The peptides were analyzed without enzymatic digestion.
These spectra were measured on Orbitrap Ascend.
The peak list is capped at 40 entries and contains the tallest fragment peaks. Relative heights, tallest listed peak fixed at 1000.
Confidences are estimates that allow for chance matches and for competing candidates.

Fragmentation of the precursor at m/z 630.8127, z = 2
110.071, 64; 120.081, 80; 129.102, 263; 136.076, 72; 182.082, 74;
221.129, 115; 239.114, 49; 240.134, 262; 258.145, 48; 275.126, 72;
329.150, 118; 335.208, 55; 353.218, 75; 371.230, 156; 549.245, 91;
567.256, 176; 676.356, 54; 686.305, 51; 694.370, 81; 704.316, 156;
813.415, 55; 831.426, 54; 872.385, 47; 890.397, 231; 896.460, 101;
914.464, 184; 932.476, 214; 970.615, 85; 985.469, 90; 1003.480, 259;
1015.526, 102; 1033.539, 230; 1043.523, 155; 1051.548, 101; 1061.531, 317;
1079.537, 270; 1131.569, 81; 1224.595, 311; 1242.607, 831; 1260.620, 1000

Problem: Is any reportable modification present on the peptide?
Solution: The answer is no.

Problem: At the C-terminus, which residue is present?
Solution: Tyrosine (Y).

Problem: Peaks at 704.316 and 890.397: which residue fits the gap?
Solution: The match is tryptophan (W): gap 186.081, residue mass 186.079.

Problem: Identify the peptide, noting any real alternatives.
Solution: EKIWHHTFY, 99%

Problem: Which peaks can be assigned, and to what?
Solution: Imm-H at 110.071, Imm-F at 120.081, Imm-Y at 136.076, y1+ at 182.082, internal HT at 239.114, b2-H2O+ at 240.134, b2+ at 258.145, y4-H2O++ at 275.126, y2+ at 329.150, b3-H2O+ at 353.218, b3+ at 371.230, y4-H2O+ at 549.245, y4+ at 567.256, b5-H2O+ at 676.356, y5-H2O+ at 686.305, b5+ at 694.370, y5+ at 704.316, b6-H2O+ at 813.415, b6+ at 831.426, y6-H2O+ at 872.385, y6+ at 890.397, b7-H2O+ at 914.464, b7+ at 932.476, y7-H2O+ at 985.469, y7+ at 1003.480, a8+ at 1051.548, b8-H2O+ at 1061.531, b8+ at 1079.537, y8+ at 1131.569, precursor+ at 1260.620

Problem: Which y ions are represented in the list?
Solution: y1, y2, y4, y5, y6, y7 and y8.

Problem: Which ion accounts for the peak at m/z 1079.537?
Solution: That's b8+ at m/z 1079.537, in other words the first 8 residues (EKIWHHTF), charge 1+.